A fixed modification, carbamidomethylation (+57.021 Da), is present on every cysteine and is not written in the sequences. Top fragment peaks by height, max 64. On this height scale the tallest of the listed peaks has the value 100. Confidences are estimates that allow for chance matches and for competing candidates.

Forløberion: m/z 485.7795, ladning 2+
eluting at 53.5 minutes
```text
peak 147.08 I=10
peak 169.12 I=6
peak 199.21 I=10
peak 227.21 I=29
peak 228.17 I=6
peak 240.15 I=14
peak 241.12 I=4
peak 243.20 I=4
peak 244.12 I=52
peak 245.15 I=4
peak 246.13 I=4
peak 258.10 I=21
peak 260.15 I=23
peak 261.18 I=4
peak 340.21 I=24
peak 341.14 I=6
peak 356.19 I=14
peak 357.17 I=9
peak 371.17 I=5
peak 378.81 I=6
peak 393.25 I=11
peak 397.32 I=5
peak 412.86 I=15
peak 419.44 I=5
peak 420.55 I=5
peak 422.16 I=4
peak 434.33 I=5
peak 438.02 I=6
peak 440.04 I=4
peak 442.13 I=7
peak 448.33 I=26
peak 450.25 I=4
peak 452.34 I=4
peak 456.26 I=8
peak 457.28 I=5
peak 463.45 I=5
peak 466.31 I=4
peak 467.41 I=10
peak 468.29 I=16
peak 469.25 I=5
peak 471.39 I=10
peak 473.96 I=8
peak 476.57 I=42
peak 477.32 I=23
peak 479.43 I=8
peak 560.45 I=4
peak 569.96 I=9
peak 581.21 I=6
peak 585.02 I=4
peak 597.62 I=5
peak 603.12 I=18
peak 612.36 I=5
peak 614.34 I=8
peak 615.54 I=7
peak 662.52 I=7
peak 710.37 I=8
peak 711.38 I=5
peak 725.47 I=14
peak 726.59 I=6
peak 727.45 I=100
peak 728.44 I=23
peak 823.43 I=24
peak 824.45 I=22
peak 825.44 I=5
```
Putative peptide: NMLRVLPAG
Reliability: confident
Modified residues: none; Chemical formula: C42H75N13O11S; Precursor error: +1.5 ppm; Explained intensity: 46%; Bonds covered: 7 of 8; Protein's organism: Homo sapiens; Precursor neutral mass: 969.544 Da; Peptide ends: one end was not made by the enzyme
Fragment assignments:
  147.08 y2
  244.12 y3
  357.17 y4
  456.26 y5
  612.36 y6
  725.47 y7
  246.13 b2
  258.10 b4(2+)
  614.34 b5
  727.45 b6
  412.86 b7(2+)
  448.33 b8(2+)
  710.37 b6-17
  476.57 p-18(2+)
  711.38 b6-17+i
  726.59 y7+i
  728.44 b6+i

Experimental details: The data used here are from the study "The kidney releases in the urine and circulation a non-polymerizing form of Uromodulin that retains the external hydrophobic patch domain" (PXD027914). Taxon: Homo sapiens. The sample: method: Orbitrap Fusion Lumos, chymotrypsin digest, CID. The protease used was chymotrypsin. Frag. method: CID. Low-resolution MS/MS; allow 0.5 m/z on fragment masses.